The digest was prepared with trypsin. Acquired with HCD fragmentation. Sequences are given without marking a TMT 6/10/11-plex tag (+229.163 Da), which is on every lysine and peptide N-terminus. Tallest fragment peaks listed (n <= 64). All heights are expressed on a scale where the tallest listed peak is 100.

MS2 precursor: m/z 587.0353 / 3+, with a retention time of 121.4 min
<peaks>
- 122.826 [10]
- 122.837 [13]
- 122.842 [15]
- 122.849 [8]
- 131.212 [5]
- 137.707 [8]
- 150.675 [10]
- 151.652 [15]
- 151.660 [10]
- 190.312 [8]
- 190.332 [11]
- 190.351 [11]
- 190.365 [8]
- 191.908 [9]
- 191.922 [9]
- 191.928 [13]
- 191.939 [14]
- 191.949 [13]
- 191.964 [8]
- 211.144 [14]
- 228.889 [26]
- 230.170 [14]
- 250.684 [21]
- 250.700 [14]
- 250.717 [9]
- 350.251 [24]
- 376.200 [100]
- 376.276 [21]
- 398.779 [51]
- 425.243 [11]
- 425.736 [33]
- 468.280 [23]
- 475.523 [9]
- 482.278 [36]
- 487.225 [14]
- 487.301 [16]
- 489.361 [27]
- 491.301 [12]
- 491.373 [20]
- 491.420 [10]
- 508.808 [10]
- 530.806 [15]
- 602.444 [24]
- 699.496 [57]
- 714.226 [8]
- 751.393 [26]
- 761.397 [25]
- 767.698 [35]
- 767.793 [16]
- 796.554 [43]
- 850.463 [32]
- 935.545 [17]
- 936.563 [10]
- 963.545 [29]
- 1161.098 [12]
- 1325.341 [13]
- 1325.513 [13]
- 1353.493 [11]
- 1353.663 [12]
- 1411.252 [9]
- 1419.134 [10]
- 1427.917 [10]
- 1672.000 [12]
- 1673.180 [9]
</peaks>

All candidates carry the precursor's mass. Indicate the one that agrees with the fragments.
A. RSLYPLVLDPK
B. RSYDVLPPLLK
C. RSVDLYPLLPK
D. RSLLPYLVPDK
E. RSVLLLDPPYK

(B)

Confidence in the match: 0.99
Fragment matches:
ion	m/z
internal LP	211.144
tag ion	230.170
y4^2+	350.251
b4^2+	376.200
y1	376.276
y5^2+	398.779
internal DVLP	425.243
b5^2+	425.736
b6^2+	482.278
y2	489.361
b7^2+	530.806
y3	602.444
y4	699.496
b4	751.393
y5	796.554
b5	850.463
b6	963.545